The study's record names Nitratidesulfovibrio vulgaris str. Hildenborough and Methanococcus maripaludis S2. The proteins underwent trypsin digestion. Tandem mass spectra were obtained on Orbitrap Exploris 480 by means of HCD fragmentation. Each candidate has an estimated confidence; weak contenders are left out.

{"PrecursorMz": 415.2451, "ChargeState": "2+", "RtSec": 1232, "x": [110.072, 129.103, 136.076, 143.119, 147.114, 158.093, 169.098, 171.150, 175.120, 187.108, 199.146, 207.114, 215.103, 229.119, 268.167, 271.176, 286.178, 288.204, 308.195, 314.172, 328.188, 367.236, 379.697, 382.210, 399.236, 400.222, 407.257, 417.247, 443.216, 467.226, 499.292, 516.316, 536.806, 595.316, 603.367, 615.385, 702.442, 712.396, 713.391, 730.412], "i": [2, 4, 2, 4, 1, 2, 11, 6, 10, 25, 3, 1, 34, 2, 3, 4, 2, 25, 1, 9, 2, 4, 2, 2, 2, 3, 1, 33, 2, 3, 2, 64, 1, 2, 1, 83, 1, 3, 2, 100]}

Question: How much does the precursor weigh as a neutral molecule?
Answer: Evaluating 2 × (m/z − 1.00728) gives 828.476 Da.

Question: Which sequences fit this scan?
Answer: VDVVELR (99%)

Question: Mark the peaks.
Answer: 158.09 y(1)-NH3 | 171.15 int. VV-CO | 175.12 y(1) | 187.11 a(2) | 199.15 int. VV | 215.10 b(2) | 229.12 int. VE | 271.18 y(2)-NH3 | 286.18 a(3) | 288.20 y(2) | 308.20 y(5)++ | 314.17 b(3) | 328.19 int. VVE | 399.24 y(3)-H2O | 400.22 y(3)-NH3 | 417.25 y(3) | 443.22 int. DVVE | 499.29 y(4)-NH3 | 516.32 y(4) | 615.39 y(5) | 712.40 y(6)-H2O | 713.39 y(6)-NH3 | 730.41 y(6)